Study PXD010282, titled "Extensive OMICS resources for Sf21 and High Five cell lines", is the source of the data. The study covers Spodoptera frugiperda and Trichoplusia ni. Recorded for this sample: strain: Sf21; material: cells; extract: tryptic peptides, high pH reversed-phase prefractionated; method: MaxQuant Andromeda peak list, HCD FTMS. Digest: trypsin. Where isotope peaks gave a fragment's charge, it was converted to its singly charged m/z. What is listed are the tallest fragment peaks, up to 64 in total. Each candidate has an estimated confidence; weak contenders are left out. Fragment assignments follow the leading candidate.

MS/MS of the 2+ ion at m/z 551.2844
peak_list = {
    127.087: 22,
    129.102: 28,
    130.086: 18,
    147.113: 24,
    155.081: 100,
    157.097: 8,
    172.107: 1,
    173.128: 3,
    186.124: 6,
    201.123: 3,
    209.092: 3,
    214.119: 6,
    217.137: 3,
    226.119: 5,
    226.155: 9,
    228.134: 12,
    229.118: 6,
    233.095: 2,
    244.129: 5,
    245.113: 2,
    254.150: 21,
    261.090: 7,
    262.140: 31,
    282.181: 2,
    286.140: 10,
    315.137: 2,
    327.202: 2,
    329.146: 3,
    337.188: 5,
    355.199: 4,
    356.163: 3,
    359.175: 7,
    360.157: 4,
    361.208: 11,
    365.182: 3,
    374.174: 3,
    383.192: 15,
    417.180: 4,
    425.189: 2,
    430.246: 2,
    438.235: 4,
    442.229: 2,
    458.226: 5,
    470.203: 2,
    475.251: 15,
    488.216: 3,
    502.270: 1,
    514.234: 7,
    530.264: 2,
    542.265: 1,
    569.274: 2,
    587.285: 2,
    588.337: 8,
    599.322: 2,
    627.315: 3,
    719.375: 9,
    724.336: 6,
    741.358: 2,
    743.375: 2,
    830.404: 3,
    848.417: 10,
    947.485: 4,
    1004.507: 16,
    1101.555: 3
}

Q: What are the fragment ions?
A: 155.081 [b2], 262.140 [y2], 129.102 [y1-H2O], 147.113 [y1], 127.087 [a2], 254.150 [b3], 130.086 [y1-NH3], 1004.507 [y9], 475.251 [y4], 383.192 [b4], 228.134 [int. LN], 361.208 [y3], 286.140 [int. GVE], 848.417 [y7], 226.155 [a3], 719.375 [y6], 588.337 [y5], 157.097 [int. GV], 514.234 [b5], 359.175 [int. MLN], 261.090 [int. EM], 229.118 [int. VE], 214.119 [int. NV], 724.336 [b7-NH3], 186.124 [int. NV-CO], 458.226 [y4-NH3], 244.129 [y2-H2O], 947.485 [y8], 355.199 [a4], 417.180 [int. GVEM], 360.157 [int. VEM], 201.123 [int. VE-CO], 830.404 [y7-H2O], 627.315 [b6], 329.146 [int. NVD], 1101.555 [p], 488.216 [int. EMLN], 365.182 [b4-H2O], 356.163 [int. EML-H2O], 374.174 [int. EML], 741.358 [b7], 599.322 [a6], 233.095 [int. EM-CO], 442.229 [int. LNVD], 245.113 [y2-NH3], 327.202 [int. LNV]

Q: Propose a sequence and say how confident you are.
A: PGVEMLNVDK
Match confidence: high, 99%

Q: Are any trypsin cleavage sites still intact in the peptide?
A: Zero.

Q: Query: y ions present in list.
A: y1, y2, y3, y4, y5, y6, y7, y8 and y9.

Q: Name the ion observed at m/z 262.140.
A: Peak m/z 262.140 -> y2: the last 2 residues (DK), charge 1+.